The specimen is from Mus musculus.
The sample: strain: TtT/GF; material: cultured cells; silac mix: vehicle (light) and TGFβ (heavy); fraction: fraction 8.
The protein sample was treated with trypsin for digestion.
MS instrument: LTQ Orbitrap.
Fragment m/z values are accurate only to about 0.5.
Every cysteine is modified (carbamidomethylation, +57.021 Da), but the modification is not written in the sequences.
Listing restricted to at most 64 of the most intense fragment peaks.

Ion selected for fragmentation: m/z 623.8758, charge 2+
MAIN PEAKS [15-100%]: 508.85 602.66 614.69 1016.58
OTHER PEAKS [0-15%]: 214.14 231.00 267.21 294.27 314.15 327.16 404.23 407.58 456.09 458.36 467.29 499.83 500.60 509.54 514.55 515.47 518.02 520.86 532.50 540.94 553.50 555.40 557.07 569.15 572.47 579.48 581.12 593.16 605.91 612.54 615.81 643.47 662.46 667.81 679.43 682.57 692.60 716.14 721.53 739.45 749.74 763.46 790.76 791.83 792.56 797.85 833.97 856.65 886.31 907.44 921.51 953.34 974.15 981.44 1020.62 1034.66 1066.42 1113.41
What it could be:
- TEPQVLATLLR[Label:13C(6)] (prob. 99%)
Elemental formula: C49[13C]6H97N15O17
Error: -1.4 ppm
Intensity explained: 51%
Residues the ladder does not order: T1-E2, P3-Q4, A7-L9, L10-R11
Fragment ions:
  294.27 y2
  579.48 y5
  692.60 y6
  1016.58 y9
  508.85 y9++
  456.09 b4
  614.69 p-H2O++